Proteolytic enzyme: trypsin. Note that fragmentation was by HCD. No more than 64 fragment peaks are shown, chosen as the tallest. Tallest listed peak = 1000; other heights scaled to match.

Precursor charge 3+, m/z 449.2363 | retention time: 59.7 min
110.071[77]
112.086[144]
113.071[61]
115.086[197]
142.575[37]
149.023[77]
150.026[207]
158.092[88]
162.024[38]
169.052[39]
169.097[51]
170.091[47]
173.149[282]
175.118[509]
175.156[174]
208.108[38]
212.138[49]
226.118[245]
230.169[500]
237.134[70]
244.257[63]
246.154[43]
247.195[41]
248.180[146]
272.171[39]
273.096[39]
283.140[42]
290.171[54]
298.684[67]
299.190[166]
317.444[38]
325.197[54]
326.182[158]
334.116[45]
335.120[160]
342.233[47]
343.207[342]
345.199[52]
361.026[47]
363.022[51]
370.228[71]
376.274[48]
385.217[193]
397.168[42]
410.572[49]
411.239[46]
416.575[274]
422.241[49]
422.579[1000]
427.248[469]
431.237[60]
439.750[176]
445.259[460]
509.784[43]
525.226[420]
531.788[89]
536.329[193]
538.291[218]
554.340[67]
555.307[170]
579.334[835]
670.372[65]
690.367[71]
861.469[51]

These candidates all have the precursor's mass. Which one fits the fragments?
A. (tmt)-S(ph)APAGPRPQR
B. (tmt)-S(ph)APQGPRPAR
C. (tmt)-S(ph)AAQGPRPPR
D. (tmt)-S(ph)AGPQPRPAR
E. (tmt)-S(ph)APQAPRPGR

The answer is D, (tmt)-S(ph)AGPQPRPAR.

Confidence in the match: very high, 99%
Peaks accounted for:
175.12	y1
246.15	y2
343.21	y3
298.68	y5++
411.24	y7++
439.75	y8++
397.17	b1
525.23	b3
158.09	y1-NH3
325.20	y3-H2O
326.18	y3-NH3
579.33	y5-NH3
290.17	y5-NH3++
861.47	y8-NH3
431.24	y8-NH3++
370.23	b2-H3PO4
427.25	b3-H3PO4
416.58	parent-H3PO4+++
226.12	internal AGP
283.14	internal GPQ
112.09	immonium R-NH3
230.17	whole tag